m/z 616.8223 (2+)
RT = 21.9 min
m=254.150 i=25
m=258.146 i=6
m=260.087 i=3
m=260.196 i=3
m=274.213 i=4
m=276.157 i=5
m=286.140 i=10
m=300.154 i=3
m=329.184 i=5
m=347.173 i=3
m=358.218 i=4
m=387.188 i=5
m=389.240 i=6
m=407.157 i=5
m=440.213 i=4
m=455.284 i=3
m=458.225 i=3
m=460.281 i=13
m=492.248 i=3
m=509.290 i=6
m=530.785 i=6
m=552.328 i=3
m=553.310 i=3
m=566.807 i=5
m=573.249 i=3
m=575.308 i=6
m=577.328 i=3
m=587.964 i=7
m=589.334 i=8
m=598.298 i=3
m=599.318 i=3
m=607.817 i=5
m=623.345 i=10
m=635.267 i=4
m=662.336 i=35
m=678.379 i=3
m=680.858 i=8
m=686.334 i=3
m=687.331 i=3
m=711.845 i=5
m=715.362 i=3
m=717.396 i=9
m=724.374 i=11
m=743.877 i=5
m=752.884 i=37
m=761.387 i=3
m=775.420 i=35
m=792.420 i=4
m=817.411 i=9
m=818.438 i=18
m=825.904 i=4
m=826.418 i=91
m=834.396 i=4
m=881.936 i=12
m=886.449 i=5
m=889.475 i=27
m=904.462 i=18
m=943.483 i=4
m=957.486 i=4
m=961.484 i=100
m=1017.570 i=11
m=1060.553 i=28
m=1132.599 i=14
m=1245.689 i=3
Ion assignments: 254.150 -> b3-18, 258.146 -> y2-18, 276.157 -> y2, 286.140 -> internal VGE, 300.154 -> internal GEI, 329.184 -> b4, 387.188 -> internal TVGE, 389.240 -> y3, 440.213 -> b5-18, 458.225 -> b5, 460.281 -> y4, 530.785 -> y10^2+, 575.308 -> y5, 607.817 -> p-18^2+, 662.336 -> y6, 775.420 -> y7, 886.449 -> y8-18, 904.462 -> y8, 943.483 -> y9-18, 957.486 -> b10, 961.484 -> y9, 1060.553 -> y10
What it could be: {"ATVGEISDALEK": "near certain"}
PTMs: none | Mass error: +0.4 ppm | Share of listed intensity explained: 47% | Cleavages seen: 9 of 11 | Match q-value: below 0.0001 | Species: Myxococcus xanthus | Observed mass: 1231.630 Da | Residues whose order the peaks leave open: A1-T2, E11-K12

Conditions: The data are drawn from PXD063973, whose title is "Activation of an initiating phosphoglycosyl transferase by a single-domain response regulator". The origin of the sample is Myxococcus xanthus DK 1622. Experimental condition: strain: DK1622 background; material: cells. Proteolytic enzyme: trypsin. Spectra were recorded on Orbitrap Exploris 480 using HCD fragmentation.